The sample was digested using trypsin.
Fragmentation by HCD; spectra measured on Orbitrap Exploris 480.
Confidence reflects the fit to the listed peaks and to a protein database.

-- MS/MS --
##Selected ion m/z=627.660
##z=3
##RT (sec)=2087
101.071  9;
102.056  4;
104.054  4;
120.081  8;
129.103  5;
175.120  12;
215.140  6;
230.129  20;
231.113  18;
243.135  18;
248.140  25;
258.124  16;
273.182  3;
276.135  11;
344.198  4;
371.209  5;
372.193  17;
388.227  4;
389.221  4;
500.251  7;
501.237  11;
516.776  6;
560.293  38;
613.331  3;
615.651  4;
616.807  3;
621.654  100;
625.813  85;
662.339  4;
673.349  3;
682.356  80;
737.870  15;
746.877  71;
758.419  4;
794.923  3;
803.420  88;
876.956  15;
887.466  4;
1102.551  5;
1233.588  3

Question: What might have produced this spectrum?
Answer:
#1 QFLEIMSQETERLTR	near certain, 99%

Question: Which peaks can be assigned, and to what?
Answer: y1 at 175.120, y4(2+) at 273.182, y6(2+) at 388.227, y8(2+) at 516.776, y9(2+) at 560.293, y10(2+) at 625.813, y11(2+) at 682.356, y12(2+) at 746.877, y13(2+) at 803.420, y14(2+) at 876.956, b2 at 276.135, b3 at 389.221, y6-NH3 at 758.419, y7-NH3 at 887.466, y9-NH3 at 1102.551, y10-NH3 at 1233.588, y10-H2O(2+) at 616.807, y11-H2O(2+) at 673.349, y12-H2O(2+) at 737.870, b2-H2O at 258.124, b3-H2O at 371.209, b3-NH3 at 372.193, b4-H2O at 500.251, b4-NH3 at 501.237, b5-H2O at 613.331, a1 at 101.071, a2 at 248.140, precursor-H2O(3+) at 621.654, int(LT) at 215.140, int(LE) at 243.135, imm(E) at 102.056, imm(M) at 104.054, imm(F) at 120.081